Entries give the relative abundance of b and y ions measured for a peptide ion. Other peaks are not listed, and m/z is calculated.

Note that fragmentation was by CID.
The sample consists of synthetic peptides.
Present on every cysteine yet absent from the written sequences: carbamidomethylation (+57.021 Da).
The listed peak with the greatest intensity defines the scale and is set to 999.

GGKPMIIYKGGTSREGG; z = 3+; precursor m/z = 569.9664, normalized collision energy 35
• 243.145 (10) b3+
• 292.665 (20) b6++
• 424.715 (30) y9++
• 471.238 (10) b5+
• 505.237 (30) y5+
• 506.246 (30) y10++
• 523.297 (40) b10++
• 551.807 (20) b11++
• 584.323 (30) b6+
• 606.284 (10) y6+
• 619.330 (50) y12++
• 663.306 (40) y7+
• 684.851 (20) y13++
• 697.407 (70) b7+
• 720.327 (280) y8+
• 733.377 (999) y14++
• 848.422 (30) y9+
• 860.470 (60) b8+
• 1011.485 (20) y10+

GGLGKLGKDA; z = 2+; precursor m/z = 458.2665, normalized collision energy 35
• 205.082 (140) y2+
• 228.134 (70) b3+
• 285.156 (60) b4+
• 316.192 (20) y6++
• 333.177 (40) y3+
• 344.703 (170) y7++
• 356.229 (80) b8++
• 390.198 (150) y4+
• 401.245 (320) y8++
• 413.251 (60) b5+
• 413.743 (999) b9++
• 429.756 (100) y9++
• 503.282 (180) y5+
• 526.335 (150) b6+
• 583.356 (70) b7+
• 631.377 (60) y6+
• 688.399 (400) y7+
• 711.451 (230) b8+
• 801.483 (20) y8+

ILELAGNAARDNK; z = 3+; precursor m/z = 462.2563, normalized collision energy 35
• 227.175 (110) b2+
• 261.156 (40) y2+
• 356.218 (40) b3+
• 423.215 (100) y8++
• 469.302 (10) b4+
• 515.275 (220) y10++
• 540.339 (20) b5+
• 562.807 (40) b11++
• 579.797 (999) y11++
• 636.339 (110) y12++

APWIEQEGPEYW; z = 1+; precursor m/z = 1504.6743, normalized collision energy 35
• 468.261 (20) b4+
• 594.256 (40) y4+
• 597.303 (50) b5+
• 651.277 (50) y5+
• 725.362 (130) b6+
• 780.320 (40) y6+
• 854.404 (390) b7+
• 908.378 (130) y7+
• 911.426 (240) b8+
• 1008.479 (20) b9+
• 1037.421 (70) y8+
• 1137.521 (280) b10+
• 1150.505 (60) y9+
• 1300.584 (999) b11+
• 1336.584 (110) y10+
• 1433.637 (30) y11+